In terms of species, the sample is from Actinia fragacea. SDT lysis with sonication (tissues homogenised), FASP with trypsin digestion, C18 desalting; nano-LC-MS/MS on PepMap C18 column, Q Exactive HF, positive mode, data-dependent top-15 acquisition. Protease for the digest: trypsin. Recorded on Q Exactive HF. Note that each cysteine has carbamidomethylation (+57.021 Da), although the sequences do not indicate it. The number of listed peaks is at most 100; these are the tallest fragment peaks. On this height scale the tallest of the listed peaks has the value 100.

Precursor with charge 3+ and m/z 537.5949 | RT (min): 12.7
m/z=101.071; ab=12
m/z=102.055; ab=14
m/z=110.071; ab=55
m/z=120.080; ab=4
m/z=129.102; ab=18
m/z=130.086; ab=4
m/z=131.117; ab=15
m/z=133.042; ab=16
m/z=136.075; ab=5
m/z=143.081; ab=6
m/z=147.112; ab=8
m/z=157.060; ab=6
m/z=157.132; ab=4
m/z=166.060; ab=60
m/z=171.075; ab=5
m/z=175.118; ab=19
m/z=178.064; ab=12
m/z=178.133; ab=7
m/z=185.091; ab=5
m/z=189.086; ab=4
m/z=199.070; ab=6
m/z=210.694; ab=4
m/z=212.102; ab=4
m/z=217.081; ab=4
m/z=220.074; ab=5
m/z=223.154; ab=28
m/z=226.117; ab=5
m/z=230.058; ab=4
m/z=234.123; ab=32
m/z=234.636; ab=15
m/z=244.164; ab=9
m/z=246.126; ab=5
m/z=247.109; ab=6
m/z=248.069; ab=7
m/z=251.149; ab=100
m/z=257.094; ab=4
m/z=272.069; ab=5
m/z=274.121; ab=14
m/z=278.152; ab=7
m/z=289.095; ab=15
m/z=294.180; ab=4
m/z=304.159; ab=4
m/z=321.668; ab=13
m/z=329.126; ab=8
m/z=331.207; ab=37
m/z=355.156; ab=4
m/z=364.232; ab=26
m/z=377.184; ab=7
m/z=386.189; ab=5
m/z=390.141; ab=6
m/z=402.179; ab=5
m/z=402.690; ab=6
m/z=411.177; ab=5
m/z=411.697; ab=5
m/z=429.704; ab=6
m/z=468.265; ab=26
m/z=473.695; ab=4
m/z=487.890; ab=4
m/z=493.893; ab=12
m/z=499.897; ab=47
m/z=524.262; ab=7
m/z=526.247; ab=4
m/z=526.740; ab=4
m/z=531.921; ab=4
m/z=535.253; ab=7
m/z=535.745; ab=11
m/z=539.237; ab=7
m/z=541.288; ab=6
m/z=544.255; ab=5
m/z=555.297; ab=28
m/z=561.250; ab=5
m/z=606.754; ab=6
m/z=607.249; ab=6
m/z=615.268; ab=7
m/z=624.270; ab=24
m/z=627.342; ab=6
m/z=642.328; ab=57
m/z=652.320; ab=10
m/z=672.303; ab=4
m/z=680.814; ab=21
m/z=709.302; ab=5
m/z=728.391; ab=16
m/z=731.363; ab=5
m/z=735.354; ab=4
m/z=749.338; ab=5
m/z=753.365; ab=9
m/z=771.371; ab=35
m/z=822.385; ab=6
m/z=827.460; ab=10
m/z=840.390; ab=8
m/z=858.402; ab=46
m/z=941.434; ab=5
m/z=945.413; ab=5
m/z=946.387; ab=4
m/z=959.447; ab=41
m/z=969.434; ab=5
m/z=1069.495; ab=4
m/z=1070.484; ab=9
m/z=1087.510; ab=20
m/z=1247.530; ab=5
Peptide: IHLCQTSESSHGVR
ID confidence: secure
Elemental formula: C65H107N23O23S | Calculated mass: 1609.7631 Da | Precursor error: -0.1 ppm | Cleavages seen: 12 of 13 | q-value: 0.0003 | Neutral mass: 1609.763 Da | Order not fixed by the main ion series: G12-V13
Interpreted peaks: b2+ = 251.149 | y6+ = 642.328 | imm. H = 110.071 | y13+++ = 499.897 | y8+ = 858.402 | y9+ = 959.447 | y3+ = 331.207 | y7+ = 771.371 | y5+ = 555.297 | a2+ = 223.154 | b3+ = 364.232 | y4+ = 468.265 | y11++ = 624.270 | y12++ = 680.814 | y10+ = 1087.510 | y1+ = 175.118 | imm. C(cam) = 133.042 | y4++ = 234.636 | internal CQ = 289.095 | imm. E = 102.055 | internal LC = 274.121 | y6++ = 321.668 | imm. Q = 101.071 | y10-NH3++ = 535.745 | b5+ = 652.320 | b6+ = 753.365 | y10-NH3+ = 1070.484 | b7+ = 840.390 | y11-H2O++ = 615.268 | b6++ = 377.184 | y5++ = 278.152 | y10-H2O++ = 535.253 | b4+ = 524.262 | internal HLCQ = 539.237 | b7-H2O+ = 822.385 | internal SE-H2O = 199.070 | internal CQT = 390.141 | y8++ = 429.704 | y7++ = 386.189 | internal LC-CO = 246.126 | internal LCQ = 402.179 | b8+ = 969.434 | y13++ = 749.338 | internal TS-H2O = 171.075 | internal HLC = 411.177 | y11+ = 1247.530 | y10++ = 544.255 | b7-H2O++ = 411.697 | y9-H2O+ = 941.434 | b6-H2O+ = 735.354 | precursor-NH3+++ = 531.921 | internal SE = 217.081 | y10-H2O+ = 1069.495 | internal TS = 189.086 | y12-NH3++ = 672.303